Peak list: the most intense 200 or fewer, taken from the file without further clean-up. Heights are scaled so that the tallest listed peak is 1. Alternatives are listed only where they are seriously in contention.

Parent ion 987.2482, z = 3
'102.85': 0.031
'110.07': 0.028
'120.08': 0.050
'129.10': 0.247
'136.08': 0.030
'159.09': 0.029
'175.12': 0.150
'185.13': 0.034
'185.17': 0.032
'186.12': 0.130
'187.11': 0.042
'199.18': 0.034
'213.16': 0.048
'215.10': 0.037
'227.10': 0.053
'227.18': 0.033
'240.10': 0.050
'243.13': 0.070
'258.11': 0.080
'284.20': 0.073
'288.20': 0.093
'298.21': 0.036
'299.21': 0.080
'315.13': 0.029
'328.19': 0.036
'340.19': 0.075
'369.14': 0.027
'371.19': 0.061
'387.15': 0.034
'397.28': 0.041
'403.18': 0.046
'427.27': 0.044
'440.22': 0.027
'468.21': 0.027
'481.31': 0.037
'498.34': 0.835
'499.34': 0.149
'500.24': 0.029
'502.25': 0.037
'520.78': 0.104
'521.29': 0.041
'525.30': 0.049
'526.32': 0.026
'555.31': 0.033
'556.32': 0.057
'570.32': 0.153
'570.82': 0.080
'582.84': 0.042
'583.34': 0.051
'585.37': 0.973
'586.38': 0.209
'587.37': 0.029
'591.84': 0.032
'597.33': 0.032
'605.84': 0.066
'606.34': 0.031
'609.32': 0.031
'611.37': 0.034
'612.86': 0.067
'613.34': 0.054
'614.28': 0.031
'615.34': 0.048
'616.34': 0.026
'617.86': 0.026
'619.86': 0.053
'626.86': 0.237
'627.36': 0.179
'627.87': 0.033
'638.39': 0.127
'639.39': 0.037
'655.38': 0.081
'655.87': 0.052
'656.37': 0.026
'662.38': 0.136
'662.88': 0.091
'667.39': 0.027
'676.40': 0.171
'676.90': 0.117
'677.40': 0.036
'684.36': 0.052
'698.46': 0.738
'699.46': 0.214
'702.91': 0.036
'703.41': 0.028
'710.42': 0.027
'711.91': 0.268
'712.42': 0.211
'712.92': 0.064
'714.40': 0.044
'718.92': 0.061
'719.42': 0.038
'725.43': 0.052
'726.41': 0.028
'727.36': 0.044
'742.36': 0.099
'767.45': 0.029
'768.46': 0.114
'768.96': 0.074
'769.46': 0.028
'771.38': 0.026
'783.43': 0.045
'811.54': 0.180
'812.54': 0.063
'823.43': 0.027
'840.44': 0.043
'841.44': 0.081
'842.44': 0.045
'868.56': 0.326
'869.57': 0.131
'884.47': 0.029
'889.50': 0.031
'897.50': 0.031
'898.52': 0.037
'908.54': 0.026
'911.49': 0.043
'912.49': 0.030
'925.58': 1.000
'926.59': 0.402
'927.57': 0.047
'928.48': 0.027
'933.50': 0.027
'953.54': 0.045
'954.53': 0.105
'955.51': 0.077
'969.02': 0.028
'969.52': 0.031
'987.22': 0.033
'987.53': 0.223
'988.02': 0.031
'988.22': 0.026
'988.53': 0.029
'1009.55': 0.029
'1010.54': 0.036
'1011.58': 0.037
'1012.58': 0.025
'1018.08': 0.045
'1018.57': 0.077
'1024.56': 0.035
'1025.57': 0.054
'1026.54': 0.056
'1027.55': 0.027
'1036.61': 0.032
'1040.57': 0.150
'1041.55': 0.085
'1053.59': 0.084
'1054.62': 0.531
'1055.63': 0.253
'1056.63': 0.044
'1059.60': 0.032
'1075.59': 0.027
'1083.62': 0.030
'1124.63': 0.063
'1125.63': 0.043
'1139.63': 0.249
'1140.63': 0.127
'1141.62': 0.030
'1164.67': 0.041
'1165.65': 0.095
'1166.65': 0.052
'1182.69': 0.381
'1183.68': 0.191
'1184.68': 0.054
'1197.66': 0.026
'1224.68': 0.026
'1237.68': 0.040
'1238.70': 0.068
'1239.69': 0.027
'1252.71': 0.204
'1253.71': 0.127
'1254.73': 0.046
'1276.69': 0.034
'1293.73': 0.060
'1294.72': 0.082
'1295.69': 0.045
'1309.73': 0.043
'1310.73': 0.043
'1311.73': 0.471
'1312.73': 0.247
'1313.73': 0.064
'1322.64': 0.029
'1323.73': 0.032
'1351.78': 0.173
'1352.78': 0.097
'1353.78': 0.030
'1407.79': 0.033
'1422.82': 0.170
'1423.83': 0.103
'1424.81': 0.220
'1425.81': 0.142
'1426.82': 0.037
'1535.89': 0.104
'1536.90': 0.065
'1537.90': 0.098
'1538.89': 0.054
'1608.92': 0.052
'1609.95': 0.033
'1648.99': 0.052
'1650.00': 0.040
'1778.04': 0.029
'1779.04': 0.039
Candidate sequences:
1. LGKPEISSLDVLVALLEQEGGILSPILR	0.90
Calculated mass: 2958.7005 Da | Explained intensity: 76% | Bond coverage: 20 of 27 | Organism: Akkermansia muciniphila | Measured neutral mass: 2958.723 Da | Residues whose order the peaks leave open: L1-K3, P4-E5, S7-D10, P25-I26
Peak annotations: 175.12 y1 | 185.13 int. AL | 185.17 int. VL-CO | 186.12 int. GK | 187.11 int. DV-CO | 199.18 int. LL-CO | 213.16 int. VL | 215.10 int. DV | 227.10 int. PE | 227.18 int. LL | 240.10 int. EQ-H2O | 243.13 int. EI | 258.11 int. EQ | 284.20 int. LVA | 288.20 y2 | 298.21 int. ALL | 299.21 b3 | 315.13 int. QEG | 328.19 int. LDV | 340.19 int. PEI | 369.14 int. EQE-H2O | 371.19 int. LEQ | 387.15 int. EQE | 397.28 int. LVAL | 403.18 int. SSLD | 481.31 y4-NH3 | 498.34 y4 | 499.34 y4 iso1 | 500.24 int. LEQE | 520.78 b10²⁺ | 521.29 b10²⁺ iso1 | 525.30 b5 | 570.32 b11²⁺ | 570.82 b11²⁺ iso1 | 582.84 y11-H2O²⁺ | 583.34 y11-H2O²⁺ iso1 | 585.37 y5 | 586.38 y5 iso1 | 591.84 y11²⁺ | 617.86 b12-H2O²⁺ | 626.86 b12²⁺ | 627.36 b12²⁺ iso1 | 627.87 b12²⁺ iso2 | 638.39 b6 | 639.39 b6 iso1 | 667.39 b13-H2O²⁺ | 676.40 b13²⁺ | 676.90 b13²⁺ iso1 | 677.40 b13²⁺ iso2 | 698.46 y6 | 699.46 y6 iso1 | 702.91 b14-H2O²⁺ | 703.41 b14-H2O²⁺ iso1 | 711.91 b14²⁺ | 712.42 b14²⁺ iso1 | 712.92 b14²⁺ iso2 | 768.46 b15²⁺ | 768.96 b15²⁺ iso1 | 769.46 b15²⁺ iso2 | 811.54 y7 | 868.56 y8 | 869.57 y8 iso1 | 925.58 y9 | 926.59 y9 iso1 | 1009.55 b19-NH3²⁺ | 1018.08 b19²⁺ | 1018.57 b19²⁺ iso1 | 1036.61 y10-H2O | 1040.57 b10 | 1054.62 y10 | 1055.63 y10 iso1 | 1056.63 y10 iso2 | 1139.63 b11 | 1140.63 b11 iso1 | 1164.67 y11-H2O | 1165.65 y11-NH3 | 1166.65 y11-NH3 iso1 | 1182.69 y11 | 1183.68 y11 iso1 | 1184.68 y11 iso2 | 1252.71 b12 | 1253.71 b12 iso1 | 1293.73 y12-H2O | 1294.72 y12-H2O iso1 | 1311.73 y12 | 1312.73 y12 iso1 | 1313.73 y12 iso2 | 1351.78 b13 | 1352.78 b13 iso1 | 1353.78 b13 iso2 | 1407.79 y13-NH3 | 1422.82 b14 | 1423.83 b14 iso1 | 1424.81 y13 | 1425.81 y13 iso1 | 1426.82 y13 iso2 | 1535.89 b15 | 1536.90 b15 iso1 | 1537.90 y14 | 1608.92 y15 | 1648.99 b16 | 1650.00 b16 iso1 | 1778.04 b17 | 1779.04 b17 iso1

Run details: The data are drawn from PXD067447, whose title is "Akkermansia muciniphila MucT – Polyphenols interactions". Taxon: Akkermansia muciniphila ATCC BAA-835. Proteins were subjected to digestion with trypsin. Fragment spectra were generated by HCD and measured on Orbitrap Exploris 480.